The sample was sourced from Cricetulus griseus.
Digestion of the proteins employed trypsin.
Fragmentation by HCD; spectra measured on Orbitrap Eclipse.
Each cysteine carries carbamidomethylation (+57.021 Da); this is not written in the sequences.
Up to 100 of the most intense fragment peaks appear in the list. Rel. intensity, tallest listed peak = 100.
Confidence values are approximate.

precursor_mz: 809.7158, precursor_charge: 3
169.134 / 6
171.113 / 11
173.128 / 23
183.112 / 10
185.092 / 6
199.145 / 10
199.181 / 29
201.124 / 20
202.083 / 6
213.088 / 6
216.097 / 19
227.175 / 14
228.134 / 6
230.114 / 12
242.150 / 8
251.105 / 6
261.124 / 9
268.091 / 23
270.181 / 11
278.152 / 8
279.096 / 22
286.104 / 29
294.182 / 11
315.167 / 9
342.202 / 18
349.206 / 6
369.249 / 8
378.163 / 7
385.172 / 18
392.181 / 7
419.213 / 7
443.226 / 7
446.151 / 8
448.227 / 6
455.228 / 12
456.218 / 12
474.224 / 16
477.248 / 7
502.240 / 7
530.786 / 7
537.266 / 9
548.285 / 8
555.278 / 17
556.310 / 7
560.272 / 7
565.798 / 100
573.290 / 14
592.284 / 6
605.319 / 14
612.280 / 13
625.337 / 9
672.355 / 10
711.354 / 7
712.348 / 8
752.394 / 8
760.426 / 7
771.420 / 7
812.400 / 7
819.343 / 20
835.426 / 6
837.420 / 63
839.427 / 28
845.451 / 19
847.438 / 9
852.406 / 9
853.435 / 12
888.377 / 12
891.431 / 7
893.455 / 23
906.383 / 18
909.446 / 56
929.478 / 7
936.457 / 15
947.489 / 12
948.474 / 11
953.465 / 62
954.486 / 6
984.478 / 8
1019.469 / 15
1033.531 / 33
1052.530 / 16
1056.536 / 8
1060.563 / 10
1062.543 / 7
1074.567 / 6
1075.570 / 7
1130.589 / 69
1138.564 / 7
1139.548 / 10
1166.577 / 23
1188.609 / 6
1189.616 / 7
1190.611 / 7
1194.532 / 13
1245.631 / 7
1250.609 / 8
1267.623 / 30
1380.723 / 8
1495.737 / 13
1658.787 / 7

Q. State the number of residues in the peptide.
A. Length: 21 residues.

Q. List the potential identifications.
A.
  SQDDPYLSIYDPPVPDFTVMK (very high)

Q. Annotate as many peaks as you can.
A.
b_2	216.097
y_2-NH3	261.124
y_2	278.152
int PPV	294.182
int IYD	392.181
y_7++	419.213
b_4	446.151
int PDFTV	560.272
y_10++	565.798
y_5	625.337
b_7	819.343
y_7	837.420
b_8-H2O	888.377
b_8	906.383
b_9	1019.469
y_9	1033.531
y_10	1130.589
y_11	1245.631
Likely interfering peptide: DSTVAVVVYDITNVNSFQQTTK [z=3] - y_3 349.206, b_6 573.290, b_7 672.355, y_6 752.394, b_8 771.420, y_7 839.427, y_8 953.465, y_9 1052.530, y_10 1166.577, y_11 1267.623, y_13 1495.737